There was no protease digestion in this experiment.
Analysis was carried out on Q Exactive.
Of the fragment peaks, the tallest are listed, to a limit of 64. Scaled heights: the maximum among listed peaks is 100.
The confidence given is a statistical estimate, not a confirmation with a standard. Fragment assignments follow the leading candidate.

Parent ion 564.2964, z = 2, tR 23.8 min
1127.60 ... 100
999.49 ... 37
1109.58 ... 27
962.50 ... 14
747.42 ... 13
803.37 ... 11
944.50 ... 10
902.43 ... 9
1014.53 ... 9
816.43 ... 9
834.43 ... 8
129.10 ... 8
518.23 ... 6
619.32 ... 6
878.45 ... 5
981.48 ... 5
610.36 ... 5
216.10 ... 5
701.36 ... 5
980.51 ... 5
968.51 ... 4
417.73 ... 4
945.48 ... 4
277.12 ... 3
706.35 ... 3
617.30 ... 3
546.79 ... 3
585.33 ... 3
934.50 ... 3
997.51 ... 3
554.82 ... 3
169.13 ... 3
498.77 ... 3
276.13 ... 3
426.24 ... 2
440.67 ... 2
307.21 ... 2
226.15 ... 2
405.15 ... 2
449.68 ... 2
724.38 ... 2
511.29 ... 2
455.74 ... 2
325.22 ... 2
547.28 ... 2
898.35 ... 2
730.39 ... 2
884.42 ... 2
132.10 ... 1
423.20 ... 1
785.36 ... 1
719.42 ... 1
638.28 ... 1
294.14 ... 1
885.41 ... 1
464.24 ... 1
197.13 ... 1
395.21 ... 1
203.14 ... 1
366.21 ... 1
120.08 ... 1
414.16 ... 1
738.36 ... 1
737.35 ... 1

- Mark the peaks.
  y2 +QF at 294.14; y4 +HS at 518.23; y5 +V at 617.30; y7 +GE at 803.37; y8 +V at 902.43; y9 +P at 999.49; b2 +KP at 226.15; b3 +V at 325.22; b5 +GE at 511.29; b6 +V at 610.36; b7 +H at 747.42; b8(2+) +S at 417.73; b9 +Q at 962.50; y2-H2O at 276.13; y2-NH3 at 277.12; y7-H2O at 785.36; y8-H2O at 884.42; y8-NH3 at 885.41; y9-H2O at 981.48; b3-H2O at 307.21; b7-NH3 at 730.39; b8-H2O at 816.43; b9-H2O at 944.50; b9-NH3 at 945.48; a7 at 719.42; int(GEVH) at 423.20; int(PVGEVH) at 619.32

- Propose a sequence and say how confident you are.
  KPVGEVHSQF
Certainty: 0.99

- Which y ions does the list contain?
  y2, y4, y5, y7, y8 and y9.

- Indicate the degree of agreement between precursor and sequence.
  Error +1.0 ppm vs. calculated m/z 564.2958.

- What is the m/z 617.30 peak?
  Ion y5 is the peak at m/z 617.30: the last 5 residues (VHSQF), charge 1+.